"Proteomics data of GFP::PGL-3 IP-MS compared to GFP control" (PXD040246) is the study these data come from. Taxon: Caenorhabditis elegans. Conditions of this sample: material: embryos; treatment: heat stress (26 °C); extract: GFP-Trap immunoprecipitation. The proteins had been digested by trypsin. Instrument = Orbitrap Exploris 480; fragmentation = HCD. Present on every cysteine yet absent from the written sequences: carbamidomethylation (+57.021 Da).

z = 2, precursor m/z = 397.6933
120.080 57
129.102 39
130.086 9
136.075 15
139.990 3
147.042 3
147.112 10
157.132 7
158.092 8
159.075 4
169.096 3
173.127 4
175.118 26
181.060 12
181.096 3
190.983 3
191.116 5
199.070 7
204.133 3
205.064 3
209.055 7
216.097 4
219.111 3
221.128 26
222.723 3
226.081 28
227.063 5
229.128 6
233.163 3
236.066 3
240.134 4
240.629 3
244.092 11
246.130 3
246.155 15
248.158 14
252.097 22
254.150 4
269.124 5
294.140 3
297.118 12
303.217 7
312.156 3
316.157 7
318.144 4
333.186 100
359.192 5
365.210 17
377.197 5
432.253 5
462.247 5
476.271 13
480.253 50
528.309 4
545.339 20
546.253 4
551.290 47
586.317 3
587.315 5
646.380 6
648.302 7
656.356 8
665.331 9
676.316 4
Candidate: ENAFSAR
Match confidence: secure
PTMs: none; Molecular formula: C33H51N11O12; Precursor mass error: +0.2 ppm; Share of listed intensity explained: 55%; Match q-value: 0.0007; Protein: Uncharacterized protein (CELE_T19B4.5, P91453); Observed mass: 793.372 Da; Order not shown by the fragments: none
Fragment matches:
120.080	immonium F
158.092	y1-NH3
159.075	internal-SA
175.118	y1
191.116	internal-AF-CO
216.097	a2
219.111	internal-AF
226.081	b2-H2O
227.063	b2-NH3
229.128	y2-NH3
240.629	y4^2+
244.092	b2
246.155	y2
297.118	b3-H2O
316.157	y3-NH3
333.186	y3
462.247	y4-H2O
480.253	y4
551.290	y5
648.302	y6-NH3
665.331	y6